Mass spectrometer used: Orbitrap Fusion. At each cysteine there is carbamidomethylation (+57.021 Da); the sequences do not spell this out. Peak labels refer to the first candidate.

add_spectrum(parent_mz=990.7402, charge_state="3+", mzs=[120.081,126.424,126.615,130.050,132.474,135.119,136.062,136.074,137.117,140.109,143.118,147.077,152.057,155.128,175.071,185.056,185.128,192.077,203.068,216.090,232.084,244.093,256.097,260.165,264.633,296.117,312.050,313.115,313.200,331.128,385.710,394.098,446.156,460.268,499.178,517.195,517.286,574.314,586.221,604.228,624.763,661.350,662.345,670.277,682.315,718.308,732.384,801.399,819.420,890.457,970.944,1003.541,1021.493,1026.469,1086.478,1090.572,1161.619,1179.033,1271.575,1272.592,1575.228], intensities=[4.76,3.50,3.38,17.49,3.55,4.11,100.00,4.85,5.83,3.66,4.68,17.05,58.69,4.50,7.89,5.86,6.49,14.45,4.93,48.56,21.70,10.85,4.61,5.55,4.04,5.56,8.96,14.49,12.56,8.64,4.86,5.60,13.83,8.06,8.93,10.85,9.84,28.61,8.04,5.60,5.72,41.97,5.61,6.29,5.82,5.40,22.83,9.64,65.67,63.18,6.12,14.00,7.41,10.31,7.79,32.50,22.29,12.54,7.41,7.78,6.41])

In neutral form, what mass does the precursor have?
2969.199 Da, i.e. (m/z − 1.00728) × 3.

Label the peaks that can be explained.
155.128 (y1 +K(+8.01)), 313.200 (y3 +GT), 460.268 (y4 +F), 517.286 (y5 +G), 574.314 (y6 +G), 661.350 (y7 +S), 732.384 (y8 +A), 819.420 (y9 +S), 890.457 (y10 +A), 1003.541 (y11 +L), 1090.572 (y12 +S), 1161.619 (y13 +A), 203.068 (b2 +DS), 331.128 (b3 +Q), 446.156 (b4 +D), 517.195 (b5 +A), 604.228 (b6 +S), 137.117 (y1-H2O), 801.399 (y9-H2O), 970.944 (y20-H3PO4(2+)), 1271.575 (y26-H3PO4(2+)), 185.056 (b2-H2O), 313.115 (b3-H2O), 586.221 (b6-H2O), 175.071 (a2), 185.128 (LA internal), 244.093 (QD internal), 662.345 (y7 13C)

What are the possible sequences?
DSQDASAEQS(+79.97)DHDDEVASLASASGGFGTK(+8.01)
How sure: 95%
Other possibilities: none in contention

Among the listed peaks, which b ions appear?
b2, b3, b4, b5 and b6.

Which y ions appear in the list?
y1, y3, y4, y5, y6, y7, y8, y9, y10, y11, y12 and y13.

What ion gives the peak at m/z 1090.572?
The signal at m/z 1090.572 corresponds to y12, namely the last 12 residues (SLASASGGFGTK), charge 1+.

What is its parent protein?
Enhancer of mRNA-decapping protein 4 (EDC4, Q6P2E9), residues 870 to 898.